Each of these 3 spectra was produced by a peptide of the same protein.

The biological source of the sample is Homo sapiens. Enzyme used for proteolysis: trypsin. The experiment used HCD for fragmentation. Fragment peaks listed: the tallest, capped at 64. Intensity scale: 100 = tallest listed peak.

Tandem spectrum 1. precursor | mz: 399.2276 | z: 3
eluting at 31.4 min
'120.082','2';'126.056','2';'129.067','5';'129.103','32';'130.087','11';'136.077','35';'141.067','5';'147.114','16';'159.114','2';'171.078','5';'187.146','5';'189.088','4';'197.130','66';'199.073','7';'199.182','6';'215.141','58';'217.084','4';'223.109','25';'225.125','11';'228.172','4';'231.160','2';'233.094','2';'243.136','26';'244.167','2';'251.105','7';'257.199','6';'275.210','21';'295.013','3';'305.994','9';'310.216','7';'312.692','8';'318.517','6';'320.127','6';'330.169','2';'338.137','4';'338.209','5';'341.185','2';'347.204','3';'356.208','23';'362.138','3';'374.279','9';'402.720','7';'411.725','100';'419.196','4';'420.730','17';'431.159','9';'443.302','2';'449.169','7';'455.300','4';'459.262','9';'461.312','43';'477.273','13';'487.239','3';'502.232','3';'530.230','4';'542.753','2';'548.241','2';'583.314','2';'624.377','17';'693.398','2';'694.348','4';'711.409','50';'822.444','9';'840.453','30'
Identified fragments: 147.11 [y1 +K], 275.21 [y2 +K], 374.28 [y3 +V], 461.31 [y4 +S], 231.16 [y4(2+)], 624.38 [y5 +Y], 312.69 [y5(2+)], 711.41 [y6 +S], 356.21 [y6(2+)], 840.45 [y7 +E], 420.73 [y7(2+)], 477.27 [y8(2+) +I], 318.52 [y8(3+)], 243.14 [b2 +EL], 129.10 [y1-18], 130.09 [y1-17], 257.20 [y2-18], 443.30 [y4-18], 693.40 [y6-18], 347.20 [y6-18(2+)], 822.44 [y7-18], 411.73 [y7-18(2+)], 225.13 [b2-18], 338.21 [b3-18], 215.14 [a2], 189.09 [ES-28 internal], 199.07 [ES-18 internal], 217.08 [ES internal], 223.11 [SY-28 internal], 228.17 [VK internal], 233.09 [SY-18 internal], 251.11 [SY internal], 320.13 [SYS-18 internal], 330.17 [IES internal], 338.14 [SYS internal], 136.08 [Imm-Y]
Peptide: ELIESYSVKK
Certainty: near certain, 99%

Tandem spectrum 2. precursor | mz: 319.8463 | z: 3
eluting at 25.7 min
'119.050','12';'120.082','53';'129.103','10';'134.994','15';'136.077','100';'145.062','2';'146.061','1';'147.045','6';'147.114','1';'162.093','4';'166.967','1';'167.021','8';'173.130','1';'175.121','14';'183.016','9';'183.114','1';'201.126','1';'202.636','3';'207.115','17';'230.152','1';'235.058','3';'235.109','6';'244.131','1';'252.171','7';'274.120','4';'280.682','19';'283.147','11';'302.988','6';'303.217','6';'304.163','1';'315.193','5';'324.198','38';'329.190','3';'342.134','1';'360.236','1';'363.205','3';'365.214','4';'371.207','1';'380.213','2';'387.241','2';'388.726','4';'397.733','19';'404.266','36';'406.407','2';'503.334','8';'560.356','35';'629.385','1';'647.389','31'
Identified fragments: 175.12 [y1 +R], 303.22 [y2 +K], 404.27 [y3 +T], 202.64 [y3(2+)], 503.33 [y4 +V], 252.17 [y4(2+)], 560.36 [y5 +G], 280.68 [y5(2+)], 647.39 [y6 +S], 324.20 [y6(2+)], 397.73 [y7(2+) +F], 387.24 [y3-17], 629.39 [y6-18], 315.19 [y6-18(2+)], 388.73 [y7-18(2+)], 283.15 [a2], 145.06 [SG internal], 173.13 [VT-28 internal], 183.11 [VT-18 internal], 201.13 [VT internal], 207.12 [FS-28 internal], 230.15 [TK internal], 235.11 [FS internal], 244.13 [SGV internal], 120.08 [Imm-F], 136.08 [Imm-Y]
Peptide: YFSGVTKR
Certainty: near certain, 99%

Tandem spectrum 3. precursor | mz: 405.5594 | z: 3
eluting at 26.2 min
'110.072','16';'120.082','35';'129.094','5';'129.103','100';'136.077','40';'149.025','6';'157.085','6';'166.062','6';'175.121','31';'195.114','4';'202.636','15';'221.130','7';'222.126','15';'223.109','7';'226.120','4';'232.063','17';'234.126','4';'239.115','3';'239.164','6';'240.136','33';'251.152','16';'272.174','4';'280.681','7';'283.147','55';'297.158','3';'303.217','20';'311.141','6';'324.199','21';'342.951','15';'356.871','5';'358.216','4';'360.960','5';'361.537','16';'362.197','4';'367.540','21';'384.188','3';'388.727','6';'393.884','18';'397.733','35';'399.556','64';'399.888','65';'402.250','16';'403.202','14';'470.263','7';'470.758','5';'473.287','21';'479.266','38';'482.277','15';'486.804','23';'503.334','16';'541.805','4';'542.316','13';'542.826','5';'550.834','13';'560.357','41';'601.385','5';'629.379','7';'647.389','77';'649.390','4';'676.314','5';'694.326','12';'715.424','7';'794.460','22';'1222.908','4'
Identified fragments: 175.12 [y1 +R], 303.22 [y2 +K], 202.64 [y3(2+) +T], 503.33 [y4 +V], 560.36 [y5 +G], 280.68 [y5(2+)], 647.39 [y6 +S], 324.20 [y6(2+)], 794.46 [y7 +F], 397.73 [y7(2+)], 479.27 [y8(2+) +Y], 629.38 [y6-18], 388.73 [y7-18(2+)], 470.26 [y8-18(2+)], 240.14 [b2-18], 403.20 [b3-18], 694.33 [b6-18], 399.56 [prec-18(3+)], 399.89 [prec-17(3+)], 283.15 [YF-28 internal], 311.14 [YF internal], 120.08 [Imm-F], 136.08 [Imm-Y]
Peptide: EKYFSGVTKR
Certainty: near certain, 99%

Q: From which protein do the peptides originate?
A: tRNA (guanine(10)-N(2))-methyltransferase TRMT11 (TRMT11, Q7Z4G4).

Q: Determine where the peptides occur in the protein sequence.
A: ELIESYSVKK (181-190), EKYFSGVTKR (444-453), YFSGVTKR (446-453).

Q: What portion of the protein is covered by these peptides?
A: Residue count: 20 covered of 463 total (4%).